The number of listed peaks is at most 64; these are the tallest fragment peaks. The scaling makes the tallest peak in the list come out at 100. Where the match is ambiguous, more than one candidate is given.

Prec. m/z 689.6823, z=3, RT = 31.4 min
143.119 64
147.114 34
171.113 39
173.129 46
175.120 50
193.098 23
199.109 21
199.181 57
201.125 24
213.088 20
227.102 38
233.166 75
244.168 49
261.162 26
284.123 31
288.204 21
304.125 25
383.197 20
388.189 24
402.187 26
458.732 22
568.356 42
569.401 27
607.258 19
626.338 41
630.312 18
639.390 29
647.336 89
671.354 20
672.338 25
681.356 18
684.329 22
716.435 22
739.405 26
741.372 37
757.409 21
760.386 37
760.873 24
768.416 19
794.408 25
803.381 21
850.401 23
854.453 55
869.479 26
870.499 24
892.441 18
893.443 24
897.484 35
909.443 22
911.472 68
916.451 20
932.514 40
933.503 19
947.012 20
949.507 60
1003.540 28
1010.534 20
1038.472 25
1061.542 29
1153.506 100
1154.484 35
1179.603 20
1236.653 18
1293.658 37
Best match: FLGTEPEPDAVGLDSGH[+57.0215]IR, fair
Fragment annotation:
y1: 175.120
y2: 288.204
y5: 626.338
y6: 741.372
y7: 854.453
y8: 911.472
y9: 1010.534
y12: 1293.658
y12 2+: 647.336
y14 2+: 760.386
b2: 261.162
y11-NH3: 1179.603
a2: 233.166
PDAV internal: 383.197

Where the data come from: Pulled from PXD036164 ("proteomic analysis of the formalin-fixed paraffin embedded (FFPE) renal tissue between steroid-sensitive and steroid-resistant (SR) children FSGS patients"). This one is from Homo sapiens. Sample details: material: kidney biopsy, formalin-fixed paraffin-embedded; clinical group: focal segmental glomerulosclerosis (children). The digesting enzyme was trypsin. Setup: Q Exactive HF, HCD.